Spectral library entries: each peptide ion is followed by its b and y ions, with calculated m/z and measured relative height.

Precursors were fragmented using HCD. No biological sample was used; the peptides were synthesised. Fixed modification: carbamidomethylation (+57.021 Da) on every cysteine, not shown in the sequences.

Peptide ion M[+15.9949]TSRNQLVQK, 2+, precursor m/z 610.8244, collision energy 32
147.113:44 y1, 275.171:55 y2, 367.666:50 b6 2+, 374.240:20 y3,
424.208:26 b7 2+, 473.742:13 b8 2+, 734.325:20 b6, 847.409:42 b7,
946.477:100 b8, 1074.536:31 b9

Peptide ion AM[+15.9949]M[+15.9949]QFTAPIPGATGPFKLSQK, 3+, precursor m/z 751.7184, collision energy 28
147.113:10 y1, 362.203:7 y3, 424.255:4 y7 2+, 452.766:5 y8 2+,
494.174:4 b4, 615.846:100 y12 2+, 720.914:21 y14 2+, 742.290:6 b6,
756.433:14 y15 2+, 806.956:15 y16 2+, 813.327:22 b7, 847.504:10 y7,
880.491:7 y17 2+, 904.525:9 y8, 1023.464:13 b9, 1133.631:4 y11,
1230.684:25 y12

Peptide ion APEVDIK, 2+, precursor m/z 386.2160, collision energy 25
147.113:11 y1, 169.097:9 b2, 260.197:60 y2, 298.140:4 b3,
350.697:100 y6 2+, 375.224:3 y3, 397.208:1 b4, 474.292:9 y4,
512.235:12 b5, 603.335:31 y5, 625.319:1 b6, 700.388:20 y6

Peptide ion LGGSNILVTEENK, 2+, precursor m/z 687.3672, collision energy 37
147.113:17 y1, 171.113:42 b2, 228.134:42 b3, 261.156:72 y2,
315.166:19 b4, 390.198:36 y3, 429.209:35 b5, 519.241:32 y4,
542.293:21 b6, 620.289:100 y5, 655.377:3 b7, 719.357:69 y6,
832.441:80 y7, 945.525:14 y8, 1059.568:6 y9, 1146.600:3 y10,
1203.622:4 y11, 1260.643:9 y12

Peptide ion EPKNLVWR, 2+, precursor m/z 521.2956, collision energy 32
175.119:37 y1, 227.103:1 b2, 355.198:1 b3, 361.198:69 y2,
408.248:34 y6 2+, 456.774:49 y7 2+, 460.267:74 y3, 469.241:2 b4,
573.351:79 y4, 582.325:1 b5, 687.394:100 y5, 815.489:31 y6

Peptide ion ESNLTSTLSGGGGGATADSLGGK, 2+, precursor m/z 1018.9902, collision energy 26
147.113:1 y1, 204.134:2 y2, 261.156:18 y3, 331.125:15 b3,
374.240:6 y4, 444.209:10 b4, 461.272:14 y5, 545.257:9 b5,
576.299:10 y6, 632.289:2 b6, 647.336:10 y7, 733.336:5 b7,
748.384:11 y8, 797.389:1 y19 2+, 819.421:5 y9, 846.420:8 b8,
876.442:8 y10, 933.452:15 b9, 933.464:15 y11, 954.469:2 y22 2+,
990.474:18 b10, 990.485:18 y12, 1047.495:23 b11, 1047.506:23 y13,
1104.517:58 b12, 1104.528:58 y14, 1191.560:100 y15, 1304.644:28 y16,
1405.692:22 y17, 1492.724:29 y18, 1576.708:2 b18, 1593.771:21 y19

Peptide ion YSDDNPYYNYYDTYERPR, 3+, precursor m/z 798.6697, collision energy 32
175.119:6 y1, 251.103:9 b2, 272.172:5 y2, 411.217:9 y6 2+,
428.273:6 y3, 481.157:8 b4, 688.815:11 y10 2+, 770.347:18 y11 2+,
821.426:16 y6, 851.878:14 y12 2+, 900.405:100 y13 2+, 957.426:28 y14 2+,
1014.940:9 y15 2+, 1072.453:14 y16 2+, 1115.969:14 y17 2+

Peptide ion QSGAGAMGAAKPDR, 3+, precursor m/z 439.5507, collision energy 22
175.119:3 y1, 194.103:1 y3 2+, 216.098:3 b2, 258.150:1 y4 2+,
273.119:1 b3, 293.669:1 y5 2+, 329.188:1 y6 2+, 344.156:1 b4,
357.698:7 y7 2+, 387.199:7 y3, 423.219:19 y8 2+, 458.737:15 y9 2+,
472.215:1 b6, 487.248:100 y10 2+, 515.294:2 y4, 522.766:11 y11 2+,
551.277:30 y12 2+, 571.767:1 b13 2+, 586.331:3 y5, 594.793:12 y13 2+,
657.368:1 y6, 660.277:1 b8, 714.389:3 y7, 845.430:1 y8,
973.488:1 y10

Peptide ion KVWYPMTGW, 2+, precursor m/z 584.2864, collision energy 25
205.097:50 y1, 228.171:5 b2, 262.119:57 y2, 337.687:3 b5 2+,
363.166:24 y3, 414.250:19 b3, 453.731:1 b7 2+, 482.241:1 b8 2+,
494.207:5 y4, 577.313:62 b4, 591.260:100 y5, 674.366:4 b5,
754.323:24 y6, 805.407:28 b6, 906.454:38 b7, 940.402:4 y7,
963.476:38 b8

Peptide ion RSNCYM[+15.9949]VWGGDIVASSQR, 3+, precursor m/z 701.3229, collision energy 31
175.119:20 y1, 341.142:12 b5 2+, 414.660:30 b6 2+, 477.242:30 y4,
518.214:19 b4, 548.279:83 y5, 557.234:21 b8 2+, 585.745:18 b9 2+,
588.294:4 y11 2+, 647.347:85 y6, 671.769:7 b11 2+, 681.277:21 b5,
760.431:24 y7, 828.313:41 b6, 875.458:16 y8, 900.396:7 b16 2+,
927.381:79 b7, 932.480:29 y9, 989.501:100 y10, 1113.460:12 b8,
1170.482:4 b9, 1175.580:30 y11, 1274.649:7 y12, 1342.530:29 b11,
1455.614:5 b12

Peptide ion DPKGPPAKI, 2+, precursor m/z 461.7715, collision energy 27
132.102:2 y1, 213.087:2 b2, 260.197:4 y2, 296.658:1 b6 2+,
331.234:1 y3, 341.182:3 b3, 355.732:6 y7 2+, 396.224:2 b8 2+,
398.203:2 b4, 404.258:100 y8 2+, 428.287:1 y4, 495.256:1 b5,
525.340:4 y5, 582.361:17 y6, 592.309:1 b6, 663.346:13 b7,
710.456:4 y7, 791.441:1 b8

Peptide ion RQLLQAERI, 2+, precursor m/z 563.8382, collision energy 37
132.102:13 y1, 256.171:6 b4 2+, 285.167:15 b2, 288.203:59 y2,
320.200:12 b5 2+, 355.719:6 b6 2+, 398.251:29 b3, 417.246:6 y3,
420.240:4 b7 2+, 488.283:16 y4, 498.291:51 b8 2+, 511.335:66 b4,
616.341:37 y5, 639.394:79 b5, 710.431:53 b6, 729.425:69 y6,
839.473:100 b7, 842.509:56 y7, 970.568:59 y8